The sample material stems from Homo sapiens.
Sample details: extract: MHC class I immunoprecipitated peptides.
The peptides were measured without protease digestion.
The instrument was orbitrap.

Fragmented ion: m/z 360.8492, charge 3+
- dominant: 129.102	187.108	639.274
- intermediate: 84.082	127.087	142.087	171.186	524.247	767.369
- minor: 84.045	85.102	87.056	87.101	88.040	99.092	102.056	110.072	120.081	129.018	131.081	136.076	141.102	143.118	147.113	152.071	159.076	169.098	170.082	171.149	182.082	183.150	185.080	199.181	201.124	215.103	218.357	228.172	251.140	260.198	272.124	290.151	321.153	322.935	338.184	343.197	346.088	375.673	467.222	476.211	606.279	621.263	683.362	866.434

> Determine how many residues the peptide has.
The peptide is 9 residues long.

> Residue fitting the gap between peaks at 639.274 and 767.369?
With a residue mass of 128.095, lysine (K) matches the gap of 128.095.

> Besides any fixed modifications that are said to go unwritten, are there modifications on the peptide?
Negative.

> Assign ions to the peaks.
y(1) +Y (182.082); y(2) +R (338.184); y(3) +E (467.222); y(4) +G (524.247); y(5) +D (639.274); y(6) +K (767.369); y(7) +V (866.434); b(2) +DV (215.103); y(2)-NH3 (321.153); y(5)-H2O (621.263); y(6)-NH3²⁺ (375.673); a(1) (88.040); a(2) (187.108); internal VK (228.172); internal VKD (343.197); Imm-E-H2O (84.045); Imm-K-NH3 (84.082); Imm-E (102.056); Imm-Y (136.076)

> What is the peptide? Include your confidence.
DVVKDGERY (secure, 99%)